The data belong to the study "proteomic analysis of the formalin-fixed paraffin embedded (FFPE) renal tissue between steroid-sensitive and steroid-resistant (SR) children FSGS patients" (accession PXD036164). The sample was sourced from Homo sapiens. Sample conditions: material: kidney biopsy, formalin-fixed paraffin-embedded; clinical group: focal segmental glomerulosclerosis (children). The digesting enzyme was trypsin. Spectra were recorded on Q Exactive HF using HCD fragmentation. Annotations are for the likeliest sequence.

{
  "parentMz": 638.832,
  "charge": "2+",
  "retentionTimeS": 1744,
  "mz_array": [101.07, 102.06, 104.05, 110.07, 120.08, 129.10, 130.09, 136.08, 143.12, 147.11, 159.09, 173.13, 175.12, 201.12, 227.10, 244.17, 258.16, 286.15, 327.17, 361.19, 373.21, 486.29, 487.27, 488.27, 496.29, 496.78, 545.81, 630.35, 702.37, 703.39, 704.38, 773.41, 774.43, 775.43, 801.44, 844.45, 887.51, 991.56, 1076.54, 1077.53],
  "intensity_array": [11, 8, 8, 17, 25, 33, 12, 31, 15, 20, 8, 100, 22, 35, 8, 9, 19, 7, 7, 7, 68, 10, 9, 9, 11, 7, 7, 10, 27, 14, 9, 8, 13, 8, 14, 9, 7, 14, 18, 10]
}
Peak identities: 173.13 = a2, 373.21 = y3, 201.12 = b2, 129.10 = y1-H2O, 702.37 = y6, 147.11 = y1, 1076.54 = y10, 801.44 = y7, 130.09 = y1-NH3, 486.29 = y4, 104.05 = immonium M, 102.06 = immonium E, 227.10 = internal PE, 327.17 = b4-H2O
Possible identities:
#1 SLGSMVSEIPEK (confident)
Chemical formula: C54H93N13O20S
Theoretical neutral mass: 1275.6381 Da
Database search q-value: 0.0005
Measured neutral mass: 1275.649 Da
Order not shown by the fragments: S1-L2, G3-M5, S7-E8, P10-E11